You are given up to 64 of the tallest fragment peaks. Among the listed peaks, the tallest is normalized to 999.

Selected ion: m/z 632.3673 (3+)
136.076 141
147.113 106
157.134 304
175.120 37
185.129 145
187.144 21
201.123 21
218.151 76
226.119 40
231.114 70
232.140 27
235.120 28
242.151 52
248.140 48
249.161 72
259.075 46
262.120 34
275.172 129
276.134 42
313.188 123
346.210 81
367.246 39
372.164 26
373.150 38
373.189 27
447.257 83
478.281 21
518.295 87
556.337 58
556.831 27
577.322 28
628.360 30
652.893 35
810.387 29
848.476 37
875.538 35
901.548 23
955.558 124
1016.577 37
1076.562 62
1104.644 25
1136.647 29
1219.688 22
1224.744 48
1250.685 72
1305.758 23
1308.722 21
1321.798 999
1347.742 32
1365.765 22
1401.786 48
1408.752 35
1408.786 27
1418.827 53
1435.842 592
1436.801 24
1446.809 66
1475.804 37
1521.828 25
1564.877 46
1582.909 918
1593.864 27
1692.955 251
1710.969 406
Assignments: y1 +K 147.113, y2 +A 218.151, y3 +G 275.172, y4 +A 346.210, y5 +T 447.257, y6 +A 518.295, y10 955.558, y10++ 478.281, y11++ +R 556.337, y12 +L 1224.744, y13 +P 1321.798, y14 +N 1435.842, y15 +F 1582.909, y16 +Q 1710.969, b2 +AL 185.129, b3 +Q 313.188, y2-NH3 201.123, y13-NH3++ 652.893, y14-NH3 1418.827, y16-H2O 1692.955, a2 157.134, int(PQ) 226.119, int(LQ) 242.151, int(QF-CO) 248.140, int(FN) 262.120, int(QF) 276.134, int(PLR) 367.246
Proposed sequence: ALQFNPLRPQVLATAGAK - firm, 99%
Modifications: none
Calculated monoisotopic mass: 1894.0789 Da
Precursor mass error: +0.6 ppm
Share of listed intensity explained: 78%
Backbone bonds with an ion: 13 of 17
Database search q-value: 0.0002
From protein: Protein transport protein SEC31 (SMACR_06728, A0A8S8ZL78)

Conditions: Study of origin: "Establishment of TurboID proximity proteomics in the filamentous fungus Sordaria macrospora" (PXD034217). Sample source (organism): Sordaria macrospora. Recorded for this sample: material: mycelium; medium: Sordaria Westergaard's medium with 50 nM biotin and 40 mg/L arginine; time: 4 days growth; treatment: biotin boost 10 µM, 30 min; extract: biotin affinity purification (Strep-Tactin). Protein digestion was performed with trypsin. The mass spectrometer was Q Exactive HF. Where isotope peaks gave a fragment's charge, it was converted to its singly charged m/z.